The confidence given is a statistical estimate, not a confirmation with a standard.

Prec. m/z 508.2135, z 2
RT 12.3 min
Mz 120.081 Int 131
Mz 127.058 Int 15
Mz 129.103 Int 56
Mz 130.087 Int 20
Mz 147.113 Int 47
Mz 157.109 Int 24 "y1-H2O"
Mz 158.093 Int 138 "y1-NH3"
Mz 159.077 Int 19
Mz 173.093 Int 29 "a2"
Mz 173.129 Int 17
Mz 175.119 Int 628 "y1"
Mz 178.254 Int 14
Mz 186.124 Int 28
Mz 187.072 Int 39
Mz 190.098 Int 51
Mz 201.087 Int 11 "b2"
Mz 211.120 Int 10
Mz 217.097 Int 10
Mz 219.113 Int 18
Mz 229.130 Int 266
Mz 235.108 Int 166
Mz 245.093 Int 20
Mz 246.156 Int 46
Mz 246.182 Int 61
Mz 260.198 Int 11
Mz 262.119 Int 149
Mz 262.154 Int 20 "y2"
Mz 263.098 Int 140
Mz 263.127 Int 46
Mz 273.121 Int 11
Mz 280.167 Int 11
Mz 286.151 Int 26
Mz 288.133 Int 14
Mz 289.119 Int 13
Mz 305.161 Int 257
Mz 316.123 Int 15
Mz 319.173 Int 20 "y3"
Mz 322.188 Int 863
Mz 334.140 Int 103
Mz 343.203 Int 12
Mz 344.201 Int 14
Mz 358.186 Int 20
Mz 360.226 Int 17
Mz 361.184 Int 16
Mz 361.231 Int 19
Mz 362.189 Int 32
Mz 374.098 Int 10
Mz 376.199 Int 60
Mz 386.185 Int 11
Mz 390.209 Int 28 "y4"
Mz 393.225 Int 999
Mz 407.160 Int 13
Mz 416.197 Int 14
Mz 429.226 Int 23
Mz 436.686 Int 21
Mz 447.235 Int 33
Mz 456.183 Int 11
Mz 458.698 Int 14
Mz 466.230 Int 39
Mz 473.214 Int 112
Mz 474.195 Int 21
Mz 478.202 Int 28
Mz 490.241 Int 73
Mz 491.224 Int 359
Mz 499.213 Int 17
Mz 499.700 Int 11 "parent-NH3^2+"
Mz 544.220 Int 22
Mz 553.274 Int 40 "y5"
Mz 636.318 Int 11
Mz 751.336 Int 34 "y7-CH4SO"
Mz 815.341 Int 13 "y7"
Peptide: AEDM(+15.99)YAGSR
Conf.: 99%
Chemical formula: C40H62N12O17S | Precursor mass error: +4.7 ppm | Share of listed intensity explained: 17% | Bond coverage: 6 of 8 | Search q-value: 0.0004 | Precursor neutral mass: 1014.412 Da | Stretches of unproven order: A1-E2, D3-M4

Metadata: This one is from Moorella thermoacetica ATCC 39073. The sample: strain: ATCC 39073. The proteins had been digested by trypsin. The fragmentation method was HCD, and the measurements were made on Orbitrap Fusion Lumos.